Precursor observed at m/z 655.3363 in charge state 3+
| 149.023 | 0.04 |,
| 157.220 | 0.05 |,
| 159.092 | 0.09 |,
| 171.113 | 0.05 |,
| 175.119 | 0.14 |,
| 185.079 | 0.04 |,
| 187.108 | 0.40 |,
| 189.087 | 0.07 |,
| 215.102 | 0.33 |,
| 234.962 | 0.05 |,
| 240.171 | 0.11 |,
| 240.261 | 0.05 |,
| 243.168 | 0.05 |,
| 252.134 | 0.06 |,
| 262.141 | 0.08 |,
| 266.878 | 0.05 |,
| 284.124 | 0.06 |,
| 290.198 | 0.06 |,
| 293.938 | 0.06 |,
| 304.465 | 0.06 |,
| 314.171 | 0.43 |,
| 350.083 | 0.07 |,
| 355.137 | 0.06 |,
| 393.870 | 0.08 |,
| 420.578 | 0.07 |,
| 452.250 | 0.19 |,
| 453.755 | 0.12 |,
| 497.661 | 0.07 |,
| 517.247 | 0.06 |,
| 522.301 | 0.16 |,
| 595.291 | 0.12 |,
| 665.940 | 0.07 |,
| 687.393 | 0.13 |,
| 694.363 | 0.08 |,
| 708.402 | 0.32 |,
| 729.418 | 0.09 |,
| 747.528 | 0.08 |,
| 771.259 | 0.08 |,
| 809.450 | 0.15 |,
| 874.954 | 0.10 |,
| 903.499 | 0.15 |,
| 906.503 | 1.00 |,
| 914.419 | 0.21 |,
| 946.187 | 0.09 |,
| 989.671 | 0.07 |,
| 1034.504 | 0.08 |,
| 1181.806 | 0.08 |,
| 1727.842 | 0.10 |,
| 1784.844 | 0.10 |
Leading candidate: DVVLQWGEMPTSVAYIR
Probability: 0.90
Mods: none; Chemical formula: C89H138N22O26S; Precursor mass error: -0.1 ppm; Share of listed intensity explained: 52%; Bond coverage: 7 of 16; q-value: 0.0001; Residues whose order the peaks leave open: D1-V2, L4-M9, S12-V13, A14-I16
Marked peaks:
m/z 175.119: y1 +R
m/z 522.301: y4 +AYI
m/z 708.402: y6 +SV
m/z 809.450: y7 +T
m/z 906.503: y8 +P
m/z 453.755: y8++
m/z 215.102: b2 +DV
m/z 314.171: b3 +V
m/z 187.108: a2
m/z 171.113: internal-VA
m/z 189.087: internal-TS
m/z 159.092: imm W

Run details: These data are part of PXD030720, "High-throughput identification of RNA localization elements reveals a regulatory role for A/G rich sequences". The sample was obtained from Mus musculus. The protein sample was treated with trypsin for digestion. Run on Q Exactive HF. Fragment m/z values are singly charged equivalents where a charge could be assigned, and as recorded otherwise.